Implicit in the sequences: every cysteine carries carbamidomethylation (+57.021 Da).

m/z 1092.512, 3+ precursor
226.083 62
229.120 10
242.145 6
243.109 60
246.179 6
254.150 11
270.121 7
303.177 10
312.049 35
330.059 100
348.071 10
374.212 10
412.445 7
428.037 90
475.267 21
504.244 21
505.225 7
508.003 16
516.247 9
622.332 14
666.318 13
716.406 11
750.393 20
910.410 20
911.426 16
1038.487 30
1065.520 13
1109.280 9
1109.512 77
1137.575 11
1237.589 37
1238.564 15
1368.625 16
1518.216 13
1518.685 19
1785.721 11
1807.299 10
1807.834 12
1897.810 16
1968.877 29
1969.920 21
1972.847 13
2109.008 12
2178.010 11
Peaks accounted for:
- b2-NH3, 226.083
- int DI, 229.120
- b2, 243.109
- int PVG, 254.150
- y2, 303.177
- y3, 374.212
- y4, 475.267
- int PVGFD, 516.247
- y5, 622.332
- y6, 750.393
- y7, 910.410
- y8, 1038.487
- y9, 1109.512
- y10, 1237.589
- y11, 1368.625
- y15, 1897.810
- y16, 1968.877
Proposed peptide: NQPVGFDIDLAHALCQQMQAQCQFTAQR
Assignment confidence: probable
Modifications: only the fixed ones
Formula: C138H215N43O44S3
Cleavages seen: 13 of 27
Stretches of unproven order: N1-Q2, P3-H12, L14-Q17, Q27-R28

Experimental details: For digestion, trypsin was used.